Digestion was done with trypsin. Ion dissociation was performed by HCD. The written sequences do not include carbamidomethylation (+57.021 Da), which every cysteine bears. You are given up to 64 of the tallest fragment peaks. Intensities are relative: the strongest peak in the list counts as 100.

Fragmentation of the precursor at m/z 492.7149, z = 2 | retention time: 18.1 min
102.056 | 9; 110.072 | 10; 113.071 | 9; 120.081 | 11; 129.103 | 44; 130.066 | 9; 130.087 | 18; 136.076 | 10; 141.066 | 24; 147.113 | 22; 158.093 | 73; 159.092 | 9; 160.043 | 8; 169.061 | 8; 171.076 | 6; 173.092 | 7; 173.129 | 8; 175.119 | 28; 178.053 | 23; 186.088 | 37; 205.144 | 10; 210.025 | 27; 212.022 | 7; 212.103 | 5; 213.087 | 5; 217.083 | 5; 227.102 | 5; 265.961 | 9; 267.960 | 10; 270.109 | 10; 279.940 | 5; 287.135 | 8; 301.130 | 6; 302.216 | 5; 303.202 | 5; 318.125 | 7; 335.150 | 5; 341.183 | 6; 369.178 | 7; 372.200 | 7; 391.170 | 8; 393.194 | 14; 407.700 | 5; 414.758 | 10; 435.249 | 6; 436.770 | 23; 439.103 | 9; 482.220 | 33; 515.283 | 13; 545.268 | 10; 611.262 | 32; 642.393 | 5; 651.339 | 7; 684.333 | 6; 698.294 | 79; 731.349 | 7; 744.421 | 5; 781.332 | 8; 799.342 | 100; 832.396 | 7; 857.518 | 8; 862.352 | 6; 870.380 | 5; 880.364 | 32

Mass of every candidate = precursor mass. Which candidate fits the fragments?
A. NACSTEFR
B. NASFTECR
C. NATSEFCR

C, namely NATSEFCR. The b and y ions that match come to 4 for A, 5 for B and 9 for C.

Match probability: 99%
Peak annotations:
Imm-E	102.056
Imm-F	120.081
a2	158.093
b2-NH3	169.061
int(AT)	173.092
y1	175.119
b2	186.088
int(SE)	217.083
b3-NH3	270.109
b3	287.135
y2-NH3	318.125
y2	335.150
y6-H2O 2+	391.170
y3	482.220
y4	611.262
y5	698.294
y6-H2O	781.332
y6	799.342
y7	870.380